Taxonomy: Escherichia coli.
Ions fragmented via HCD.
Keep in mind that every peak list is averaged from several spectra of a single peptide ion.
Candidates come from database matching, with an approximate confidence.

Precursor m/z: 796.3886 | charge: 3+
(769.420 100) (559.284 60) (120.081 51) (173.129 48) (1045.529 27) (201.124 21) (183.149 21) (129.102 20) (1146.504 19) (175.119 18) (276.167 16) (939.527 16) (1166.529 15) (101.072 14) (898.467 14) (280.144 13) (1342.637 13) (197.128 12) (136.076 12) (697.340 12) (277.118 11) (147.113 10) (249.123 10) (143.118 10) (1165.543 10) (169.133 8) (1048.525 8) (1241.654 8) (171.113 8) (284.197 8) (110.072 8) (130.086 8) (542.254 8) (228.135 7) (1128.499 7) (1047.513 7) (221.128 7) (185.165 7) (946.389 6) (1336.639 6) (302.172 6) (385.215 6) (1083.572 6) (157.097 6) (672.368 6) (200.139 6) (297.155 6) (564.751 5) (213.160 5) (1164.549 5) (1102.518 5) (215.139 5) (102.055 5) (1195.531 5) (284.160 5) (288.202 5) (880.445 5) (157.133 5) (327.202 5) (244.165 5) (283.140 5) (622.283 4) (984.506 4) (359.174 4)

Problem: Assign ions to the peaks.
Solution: 769.420 [y7], 559.284 [y5], 120.081 [imm(F)], 173.129 [a2], 1045.529 [y9], 201.124 [b2], 1146.504 [b10], 175.119 [y1], 276.167 [y2], 101.072 [imm(Q)], 898.467 [y8], 280.144 [y5 2+], 1342.637 [b12], 197.128 [PV internal], 277.118 [FE internal], 249.123 [TF internal], 169.133 [PV-CO internal], 1241.654 [y11], 110.072 [imm(H)], 542.254 [y5-NH3], 1128.499 [b10-H2O], 221.128 [TF-CO internal], 302.172 [b3], 385.215 [y7 2+], 672.368 [y6], 564.751 [b10-H2O 2+], 215.139 [IT internal], 102.055 [imm(E)], 284.160 [b3-H2O], 880.445 [y8-H2O], 622.283 [b11 2+]

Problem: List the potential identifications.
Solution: {"SITFQDTHDTPVFEPLPGETR": "confident, 99%"}

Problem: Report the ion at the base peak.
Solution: m/z 769.420 is due to y7, that is, the last 7 residues (PLPGETR), charge 1+.

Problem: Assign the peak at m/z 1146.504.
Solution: m/z 1146.504 is due to b10, that is, the first 10 residues (SITFQDTHDT), charge 1+.

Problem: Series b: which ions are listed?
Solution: b2, b3, b10, b11 and b12.

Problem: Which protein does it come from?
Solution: Ribosomal protein L11 methyltransferase (prmA, P0A8T1), residues 29 to 49.